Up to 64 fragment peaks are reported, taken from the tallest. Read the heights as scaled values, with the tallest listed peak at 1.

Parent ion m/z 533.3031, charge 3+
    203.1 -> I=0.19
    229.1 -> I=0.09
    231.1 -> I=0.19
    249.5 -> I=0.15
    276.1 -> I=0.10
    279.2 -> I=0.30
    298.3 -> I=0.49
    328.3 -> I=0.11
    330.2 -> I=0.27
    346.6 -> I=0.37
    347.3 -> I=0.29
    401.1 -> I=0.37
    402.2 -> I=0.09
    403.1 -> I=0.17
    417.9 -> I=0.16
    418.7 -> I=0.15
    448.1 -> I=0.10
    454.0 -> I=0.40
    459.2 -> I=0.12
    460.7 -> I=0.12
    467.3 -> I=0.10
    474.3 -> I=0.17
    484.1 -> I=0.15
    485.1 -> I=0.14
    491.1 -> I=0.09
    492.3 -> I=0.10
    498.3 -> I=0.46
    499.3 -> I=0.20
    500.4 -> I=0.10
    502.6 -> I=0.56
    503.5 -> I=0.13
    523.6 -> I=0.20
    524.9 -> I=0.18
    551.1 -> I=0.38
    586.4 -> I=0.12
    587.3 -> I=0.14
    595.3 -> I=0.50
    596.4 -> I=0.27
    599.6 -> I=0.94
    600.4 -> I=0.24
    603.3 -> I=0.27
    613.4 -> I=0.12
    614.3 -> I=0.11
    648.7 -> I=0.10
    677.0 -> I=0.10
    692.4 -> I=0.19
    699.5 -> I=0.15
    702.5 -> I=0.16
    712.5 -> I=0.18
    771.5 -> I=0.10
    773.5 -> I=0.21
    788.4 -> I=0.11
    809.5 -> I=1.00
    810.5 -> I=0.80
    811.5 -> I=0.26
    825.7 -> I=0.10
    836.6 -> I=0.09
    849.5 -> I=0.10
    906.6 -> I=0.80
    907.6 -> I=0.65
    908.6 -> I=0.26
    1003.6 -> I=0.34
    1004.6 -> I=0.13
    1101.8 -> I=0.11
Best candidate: TEVAPPPPPVEVPIR
Probability correct: 0.99
Chemical formula: C74H120N18O21
Protein match: Chromodomain-helicase-DNA-binding protein 4 (CHD4, Q14839)
Position in protein: 244-258
Taxon: Homo sapiens
Measured neutral mass: 1596.887 Da
Cleavage: one end was not made by the enzyme
Order taken from the database: T1-E2, E11-R15
Marked peaks: 613.4 [y5], 712.5 [y6], 809.5 [y7], 906.6 [y8], 454.0 [y8++], 1003.6 [y9], 502.6 [y9++], 551.1 [y10++], 599.6 [y11++], 231.1 [b2], 330.2 [b3], 401.1 [b4], 498.3 [b5], 595.3 [b6], 298.3 [b6++], 692.4 [b7], 346.6 [b7++], 467.3 [y4-NH3], 203.1 [a2], 402.2 [b4 isotope], 499.3 [b5 isotope], 1004.6 [y9 isotope]

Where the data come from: Sampled organism(s): Homo sapiens. Sample details: strain: HEK293 Flp-In T-REx; material: centrosome-nucleus complexes; extract: streptavidin pull-down (BioID). Proteins were proteolysed with trypsin. MS/MS on Orbitrap Fusion, fragmentation by CID. MS2 resolution: low (0.5 m/z tolerance).